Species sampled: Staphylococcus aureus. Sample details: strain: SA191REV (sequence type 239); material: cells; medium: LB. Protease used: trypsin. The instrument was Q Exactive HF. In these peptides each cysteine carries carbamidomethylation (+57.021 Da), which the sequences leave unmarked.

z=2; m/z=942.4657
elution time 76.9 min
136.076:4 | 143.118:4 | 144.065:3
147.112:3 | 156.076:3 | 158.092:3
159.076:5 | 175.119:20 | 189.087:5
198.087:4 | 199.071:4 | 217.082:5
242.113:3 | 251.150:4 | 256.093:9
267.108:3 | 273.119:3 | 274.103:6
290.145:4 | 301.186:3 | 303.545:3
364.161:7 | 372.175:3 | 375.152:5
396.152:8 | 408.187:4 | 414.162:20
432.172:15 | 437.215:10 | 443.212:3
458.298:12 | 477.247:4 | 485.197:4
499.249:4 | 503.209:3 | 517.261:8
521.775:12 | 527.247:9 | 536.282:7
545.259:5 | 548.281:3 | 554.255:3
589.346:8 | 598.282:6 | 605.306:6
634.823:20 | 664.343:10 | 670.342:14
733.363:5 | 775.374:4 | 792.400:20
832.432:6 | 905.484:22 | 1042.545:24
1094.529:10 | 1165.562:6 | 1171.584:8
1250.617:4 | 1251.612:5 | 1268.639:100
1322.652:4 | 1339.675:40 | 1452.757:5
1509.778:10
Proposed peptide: DTGTGIAPEHLQQVFDR
How sure: near certain, 99%
Chemical formula: C81H126N24O28 | Precursor mass error: -0.3 ppm | Share of listed intensity explained: 82%
Peak labels:
y1-NH3+	158.092
internal-TG	159.076
y1+	175.119
a2+	189.087
b2-H2O+	199.071
b2+	217.082
internal-HL	251.150
b3-H2O+	256.093
internal-EH	267.108
y2-NH3+	273.119
b3+	274.103
y2+	290.145
internal-PEH	364.161
b4+	375.152
b5-H2O+	414.162
b5+	432.172
y3+	437.215
internal-PEHL	477.247
a6+	517.261
y8++	521.775
b6-H2O+	527.247
y4+	536.282
b6+	545.259
b7-H2O+	598.282
internal-PEHLQ	605.306
y10++	634.823
y5+	664.343
y11++	670.342
internal-PEHLQQ	733.363
y6-NH3+	775.374
y6+	792.400
y7+	905.484
y8+	1042.545
y9+	1171.584
y10-H2O+	1250.617
y10-NH3+	1251.612
y10+	1268.639
y11-NH3+	1322.652
y11+	1339.675
y12+	1452.757
y13+	1509.778